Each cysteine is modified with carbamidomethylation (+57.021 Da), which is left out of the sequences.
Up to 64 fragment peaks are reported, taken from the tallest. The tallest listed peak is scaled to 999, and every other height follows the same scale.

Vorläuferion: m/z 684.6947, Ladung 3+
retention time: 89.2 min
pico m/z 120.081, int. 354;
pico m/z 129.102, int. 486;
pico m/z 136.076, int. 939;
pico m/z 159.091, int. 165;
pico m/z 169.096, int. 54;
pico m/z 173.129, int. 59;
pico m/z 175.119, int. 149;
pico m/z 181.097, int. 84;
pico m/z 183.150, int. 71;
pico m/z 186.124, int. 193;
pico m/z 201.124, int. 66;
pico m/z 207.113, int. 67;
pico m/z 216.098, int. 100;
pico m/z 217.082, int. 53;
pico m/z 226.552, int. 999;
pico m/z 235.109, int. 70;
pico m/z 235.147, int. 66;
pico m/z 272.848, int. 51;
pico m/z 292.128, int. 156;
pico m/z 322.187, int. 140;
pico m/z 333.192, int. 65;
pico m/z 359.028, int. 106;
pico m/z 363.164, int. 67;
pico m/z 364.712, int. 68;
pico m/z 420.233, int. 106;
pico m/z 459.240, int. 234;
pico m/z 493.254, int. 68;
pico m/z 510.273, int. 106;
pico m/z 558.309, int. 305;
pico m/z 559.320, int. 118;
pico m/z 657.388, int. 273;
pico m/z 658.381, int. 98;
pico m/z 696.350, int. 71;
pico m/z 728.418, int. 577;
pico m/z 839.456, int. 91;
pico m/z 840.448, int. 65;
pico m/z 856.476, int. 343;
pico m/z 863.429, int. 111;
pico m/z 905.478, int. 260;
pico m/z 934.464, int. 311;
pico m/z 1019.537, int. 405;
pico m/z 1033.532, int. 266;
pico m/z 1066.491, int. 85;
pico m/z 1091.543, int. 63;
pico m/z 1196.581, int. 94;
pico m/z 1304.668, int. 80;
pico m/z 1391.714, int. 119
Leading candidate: GKFSQLSDAVYQAVVHFR
Reliability: firm, 99%
Other candidates: -
PTMs: none; Elemental formula: C94H142N26O26; Calculated mass: 2051.0589 Da; Precursor mass error: +1.7 ppm; Intensity explained: 68%; Bond coverage: 14 of 17; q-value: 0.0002
Explained peaks: 120.081 [imm. F] | 136.076 [imm. Y] | 169.096 [b2-17] | 173.129 [LS-28 internal] | 175.119 [y1] | 186.124 [b2] | 201.124 [LS internal] | 207.113 [FS-28 internal] | 216.098 [SQ internal] | 235.109 [FS internal] | 292.128 [YQ internal] | 322.187 [y2] | 333.192 [b3] | 363.164 [FSQ internal] | 364.712 [y6^2+] | 420.233 [y7-17^2+] | 459.240 [y3] | 510.273 [y8^2+] | 558.309 [y4] | 657.388 [y5] | 696.350 [y12^2+] | 728.418 [y6] | 839.456 [y7-17] | 856.476 [y7] | 863.429 [b8] | 934.464 [b9] | 1019.537 [y8] | 1033.532 [b10] | 1196.581 [b11] | 1304.668 [y11] | 1391.714 [y12]

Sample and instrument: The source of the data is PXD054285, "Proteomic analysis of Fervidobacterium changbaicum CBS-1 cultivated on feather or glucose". Sample origin: Fervidobacterium changbaicum. Sample conditions: strain: CBS-1; genome: CP026721. Protein digestion was performed with trypsin. The experiment used Orbitrap Exploris 480 as its mass spectrometer.